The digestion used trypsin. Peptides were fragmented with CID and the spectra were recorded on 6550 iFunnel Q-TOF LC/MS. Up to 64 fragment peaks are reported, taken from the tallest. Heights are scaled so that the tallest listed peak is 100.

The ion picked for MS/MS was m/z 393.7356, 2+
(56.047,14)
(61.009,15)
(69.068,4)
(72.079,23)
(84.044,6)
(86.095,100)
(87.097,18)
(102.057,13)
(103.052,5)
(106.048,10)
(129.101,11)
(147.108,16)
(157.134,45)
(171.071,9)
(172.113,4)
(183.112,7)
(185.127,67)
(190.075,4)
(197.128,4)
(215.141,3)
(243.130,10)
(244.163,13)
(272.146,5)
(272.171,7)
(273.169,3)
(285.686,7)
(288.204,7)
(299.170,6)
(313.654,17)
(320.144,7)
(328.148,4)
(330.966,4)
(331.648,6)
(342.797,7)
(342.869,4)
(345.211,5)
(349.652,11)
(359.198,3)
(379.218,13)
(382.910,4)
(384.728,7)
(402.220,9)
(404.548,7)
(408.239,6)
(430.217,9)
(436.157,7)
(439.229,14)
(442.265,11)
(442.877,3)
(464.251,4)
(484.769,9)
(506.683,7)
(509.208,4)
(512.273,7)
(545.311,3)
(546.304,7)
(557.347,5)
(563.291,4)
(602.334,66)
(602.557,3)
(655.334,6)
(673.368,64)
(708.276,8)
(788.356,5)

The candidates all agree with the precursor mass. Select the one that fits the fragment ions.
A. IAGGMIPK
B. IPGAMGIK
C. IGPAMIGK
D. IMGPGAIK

A, namely IAGGMIPK. Matching the b and y ions to the spectrum gives 7 for A, 1 for B, 1 for C and 1 for D.

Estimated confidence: very likely, 90%
Peak labels: imm(L/I) (86.095), y1-H2O (129.101), a2 (157.134), b2 (185.127), y2 (244.163), b4 (299.170), prec-H2O^2 (384.728), b5 (430.217), y5 (545.311), y6 (602.334), y7 (673.368)